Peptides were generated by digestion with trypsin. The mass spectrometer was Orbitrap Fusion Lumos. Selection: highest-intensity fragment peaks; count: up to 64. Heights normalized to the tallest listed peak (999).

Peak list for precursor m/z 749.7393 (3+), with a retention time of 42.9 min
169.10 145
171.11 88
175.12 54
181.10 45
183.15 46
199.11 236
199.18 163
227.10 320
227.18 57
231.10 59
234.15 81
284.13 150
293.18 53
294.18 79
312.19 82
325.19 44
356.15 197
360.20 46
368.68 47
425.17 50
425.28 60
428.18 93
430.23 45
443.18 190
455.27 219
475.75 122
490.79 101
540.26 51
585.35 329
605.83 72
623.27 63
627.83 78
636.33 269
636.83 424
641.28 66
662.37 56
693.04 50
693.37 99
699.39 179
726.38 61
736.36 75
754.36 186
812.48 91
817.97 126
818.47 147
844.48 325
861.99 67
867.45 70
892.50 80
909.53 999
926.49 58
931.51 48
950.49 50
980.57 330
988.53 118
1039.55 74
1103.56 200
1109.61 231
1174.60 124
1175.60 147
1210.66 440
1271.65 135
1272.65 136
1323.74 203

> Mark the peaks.
909.53 = y(8) | 1210.66 = y(11) | 980.57 = y(9) | 585.35 = y(5) | 227.10 = PE internal | 199.11 = PT internal | 1109.61 = y(10) | 455.27 = y(8)(2+) | 1323.74 = y(12) | 356.15 = PEE internal | 443.18 = PEES internal | 699.39 = y(6) | 199.18 = LL-CO internal | 818.47 = y(15)(2+) isotope | 169.10 = AP internal | 817.97 = y(15)(2+) | 490.79 = y(9)(2+) | 693.37 = y(19)(3+) isotope | 812.48 = y(7) | 171.11 = b(2) | 312.19 = PTL internal | 892.50 = y(8)-NH3 | 294.18 = PTL-H2O internal | 605.83 = y(11)(2+) | 641.28 = PEESPT internal | 425.28 = PTLL internal | 231.10 = TE internal | 227.18 = LL internal | 662.37 = y(12)(2+) | 175.12 = y(1) | 293.18 = y(5)(2+) | 693.04 = y(19)(3+) | 360.20 = y(3) | 181.10 = PT-H2O internal | 325.19 = PLN internal

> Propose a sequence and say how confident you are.
* VAPEESPTLLTEAPLNPKANR [very strong, 99%]